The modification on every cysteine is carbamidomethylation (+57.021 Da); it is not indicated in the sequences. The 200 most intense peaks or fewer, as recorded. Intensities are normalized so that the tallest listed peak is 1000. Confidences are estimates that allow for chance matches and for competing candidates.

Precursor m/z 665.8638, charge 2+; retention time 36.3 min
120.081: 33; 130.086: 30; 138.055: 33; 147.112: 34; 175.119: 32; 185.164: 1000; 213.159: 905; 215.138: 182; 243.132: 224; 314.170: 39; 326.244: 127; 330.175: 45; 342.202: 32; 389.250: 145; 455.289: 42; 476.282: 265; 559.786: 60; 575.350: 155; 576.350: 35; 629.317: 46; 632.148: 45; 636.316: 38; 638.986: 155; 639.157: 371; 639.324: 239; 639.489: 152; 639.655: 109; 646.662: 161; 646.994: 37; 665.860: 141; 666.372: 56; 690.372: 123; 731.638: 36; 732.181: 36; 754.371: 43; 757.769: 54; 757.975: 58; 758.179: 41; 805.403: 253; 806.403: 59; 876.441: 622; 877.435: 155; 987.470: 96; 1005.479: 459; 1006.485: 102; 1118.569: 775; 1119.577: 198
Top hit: IVLEADDVSK[GG]K [very high, 99%]
Modified residues: a diglycine remnant of ubiquitin on K10 | Formula: C57H99N15O21 | Calculated monoisotopic mass: 1329.7140 Da | Error: -0.7 ppm | Share of listed intensity explained: 76% | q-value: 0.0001 | Protein: SLAM family member 5 (Cd84, Q18PI6) | Residues: 252-262 | Organism: Mus musculus | Order not shown by the fragments: I1-V2
Peak identities: 147.112 is y1 +K | 389.250 is y2 +K[GG] | 476.282 is y3 +S | 575.350 is y4 +V | 690.372 is y5 +D | 805.403 is y6 +D | 876.441 is y7 +A | 1005.479 is y8 +E | 1118.569 is y9 +L | 559.786 is y9++ | 213.159 is b2 +IV | 326.244 is b3 +L | 455.289 is b4 +E | 130.086 is y1-NH3 | 987.470 is y8-H2O | 185.164 is a2 | 665.860 is precursor++ | 215.138 is int. LE-CO | 243.132 is int. LE | 314.170 is int. LEA | 330.175 is int. SK[GG] | 342.202 is int. VLE | 576.350 is y4 isotope | 806.403 is y6 isotope | 1006.485 is y8 isotope | 1119.577 is y9 isotope

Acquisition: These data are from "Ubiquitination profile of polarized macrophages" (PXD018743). The sample was taken from Mus musculus. Experimental condition: material: macrophages; treatment: vehicle (PBS); extract: K-ε-GG ubiquitin remnant peptide enrichment. Peptides were produced with trypsin as the protease. Instrument: Q Exactive; fragmentation: HCD.